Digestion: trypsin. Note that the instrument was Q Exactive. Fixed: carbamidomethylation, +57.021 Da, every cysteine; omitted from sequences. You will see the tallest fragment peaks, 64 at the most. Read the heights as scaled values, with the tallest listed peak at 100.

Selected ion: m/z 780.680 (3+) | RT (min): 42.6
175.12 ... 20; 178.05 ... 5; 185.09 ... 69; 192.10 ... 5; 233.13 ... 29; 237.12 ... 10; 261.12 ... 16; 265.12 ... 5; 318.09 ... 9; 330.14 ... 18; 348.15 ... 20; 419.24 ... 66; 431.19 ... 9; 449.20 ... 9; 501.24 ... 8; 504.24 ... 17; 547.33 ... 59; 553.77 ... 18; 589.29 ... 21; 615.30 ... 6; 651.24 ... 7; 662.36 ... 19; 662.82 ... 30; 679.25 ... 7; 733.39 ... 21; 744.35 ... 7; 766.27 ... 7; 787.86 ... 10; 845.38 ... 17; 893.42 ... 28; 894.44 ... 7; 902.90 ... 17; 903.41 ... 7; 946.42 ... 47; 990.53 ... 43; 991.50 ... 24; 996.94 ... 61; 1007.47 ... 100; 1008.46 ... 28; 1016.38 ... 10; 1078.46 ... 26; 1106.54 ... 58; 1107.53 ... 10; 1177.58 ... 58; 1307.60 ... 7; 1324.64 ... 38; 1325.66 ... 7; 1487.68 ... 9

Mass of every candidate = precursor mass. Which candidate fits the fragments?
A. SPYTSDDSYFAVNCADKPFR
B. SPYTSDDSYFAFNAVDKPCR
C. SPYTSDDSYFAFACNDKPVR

Final answer: A, SPYTSDDSYFAVNCADKPFR.

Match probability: 99%
Peak annotations: 175.12 [y1 +R]; 419.24 [y3 +PF]; 547.33 [y4 +K]; 662.36 [y5 +D]; 733.39 [y6 +A]; 893.42 [y7 +C]; 1007.47 [y8 +N]; 504.24 [y8(2+)]; 1106.54 [y9 +V]; 553.77 [y9(2+)]; 1177.58 [y10 +A]; 589.29 [y10(2+)]; 1324.64 [y11 +F]; 662.82 [y11(2+)]; 744.35 [y12(2+) +Y]; 787.86 [y13(2+) +S]; 845.38 [y14(2+) +D]; 902.90 [y15(2+) +D]; 946.42 [y16(2+) +S]; 996.94 [y17(2+) +T]; 1078.46 [y18(2+) +Y]; 185.09 [b2 +SP]; 348.15 [b3 +Y]; 449.20 [b4 +T]; 1016.38 [b9]; 1307.60 [y11-17]; 330.14 [b3-18]; 431.19 [b4-18]; 233.13 [int(PY-28)]; 237.12 [int(YT-28)]; 261.12 [int(PY)]; 265.12 [int(YT)]; 318.09 [int(SDD)]; 679.25 [int(PYTSDD)]